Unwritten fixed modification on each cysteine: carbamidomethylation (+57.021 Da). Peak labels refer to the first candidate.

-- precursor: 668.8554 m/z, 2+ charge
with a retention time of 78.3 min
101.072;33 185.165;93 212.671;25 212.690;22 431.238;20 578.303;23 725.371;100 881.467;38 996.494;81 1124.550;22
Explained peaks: 431.238 y4 | 578.303 y5 | 725.371 y6 | 881.467 y8 | 996.494 y9 | 1124.550 y10 | 185.165 a2 | 101.072 immonium Q
Call: VLQDGVFFAANR, 0.99
Modified residues: none; Theoretical neutral mass: 1335.6935 Da; Mass error: +2.0 ppm; Explained intensity: 90%

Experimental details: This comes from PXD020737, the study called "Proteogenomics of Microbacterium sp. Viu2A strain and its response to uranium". Organism(s): Microbacterium sp. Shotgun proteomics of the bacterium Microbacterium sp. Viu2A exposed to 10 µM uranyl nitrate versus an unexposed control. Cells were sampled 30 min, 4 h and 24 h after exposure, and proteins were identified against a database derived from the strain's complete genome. Conditions of this sample: strain: Viu2A. The proteins were cleaved with trypsin. Acquired on Q Exactive HF.